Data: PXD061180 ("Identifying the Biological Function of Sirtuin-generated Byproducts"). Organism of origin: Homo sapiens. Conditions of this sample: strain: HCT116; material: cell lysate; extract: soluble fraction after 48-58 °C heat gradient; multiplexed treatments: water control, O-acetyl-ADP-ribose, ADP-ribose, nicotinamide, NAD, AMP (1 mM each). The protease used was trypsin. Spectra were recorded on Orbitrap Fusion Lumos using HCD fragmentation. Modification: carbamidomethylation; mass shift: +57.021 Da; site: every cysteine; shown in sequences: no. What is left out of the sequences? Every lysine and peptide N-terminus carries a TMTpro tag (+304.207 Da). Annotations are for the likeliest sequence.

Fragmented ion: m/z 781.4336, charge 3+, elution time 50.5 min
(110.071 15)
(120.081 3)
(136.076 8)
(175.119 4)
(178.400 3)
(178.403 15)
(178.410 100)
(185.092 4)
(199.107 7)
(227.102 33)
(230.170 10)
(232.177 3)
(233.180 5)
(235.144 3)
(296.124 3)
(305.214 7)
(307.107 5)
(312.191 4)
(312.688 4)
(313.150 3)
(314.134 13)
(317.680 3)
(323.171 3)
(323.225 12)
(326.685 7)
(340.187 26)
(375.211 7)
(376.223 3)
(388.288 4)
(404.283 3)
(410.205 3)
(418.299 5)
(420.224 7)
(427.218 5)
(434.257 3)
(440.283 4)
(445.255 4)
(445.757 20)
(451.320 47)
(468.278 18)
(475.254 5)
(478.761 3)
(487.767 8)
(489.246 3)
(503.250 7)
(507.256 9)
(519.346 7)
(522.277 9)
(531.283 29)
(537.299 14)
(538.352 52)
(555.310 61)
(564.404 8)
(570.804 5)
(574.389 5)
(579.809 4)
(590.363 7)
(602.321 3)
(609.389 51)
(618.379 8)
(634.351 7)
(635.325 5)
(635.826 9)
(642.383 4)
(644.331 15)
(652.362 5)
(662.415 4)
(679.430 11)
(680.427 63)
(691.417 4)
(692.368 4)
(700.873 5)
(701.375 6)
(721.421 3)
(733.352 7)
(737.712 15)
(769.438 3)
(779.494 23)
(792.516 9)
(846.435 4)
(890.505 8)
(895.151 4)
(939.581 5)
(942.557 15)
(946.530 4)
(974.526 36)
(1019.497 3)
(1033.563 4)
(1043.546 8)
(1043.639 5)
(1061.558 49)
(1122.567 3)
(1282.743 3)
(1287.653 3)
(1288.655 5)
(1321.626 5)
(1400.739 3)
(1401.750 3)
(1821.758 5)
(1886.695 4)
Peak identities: 451.320 = y1 | 538.352 = y2 | 609.389 = y3 | 680.427 = y4 | 779.494 = y5 | 942.557 = y6 | 468.278 = b1 | 555.310 = b2 | 652.362 = b3 | 974.526 = b6 | 1061.558 = b7 | 1287.653 = b9 | 1400.739 = b10 | 662.415 = y4-H2O | 537.299 = b2-H2O | 634.351 = b3-H2O | 1043.546 = b7-H2O | 440.283 = a1 | 946.530 = a6 | 1033.563 = a7 | 185.092 = internal SP | 199.107 = internal PE-CO | 227.102 = internal PE | 296.124 = internal SPE-H2O | 313.150 = internal PQS | 314.134 = internal SPE | 323.171 = internal PPQ | 340.187 = internal PEL | 376.223 = internal LYV | 410.205 = internal PPQS | 420.224 = internal PPPQ | 427.218 = internal SPEL | 503.250 = internal PELY | 507.256 = internal PPPQS | 602.321 = internal PELYV | 136.076 = imm Y | 305.214 = intact tag | 1288.655 = b9 M+1 | 1401.750 = b10 M+1
Candidate: YSPPPQSPELYVAASK
Chance of being right: 99%
Other possibilities: none
Elemental formula: C96[13C]14H170N20[15N]4O31; Monoisotopic mass: 2341.2815 Da; Share of listed intensity explained: 56%; Measured neutral mass: 2341.279 Da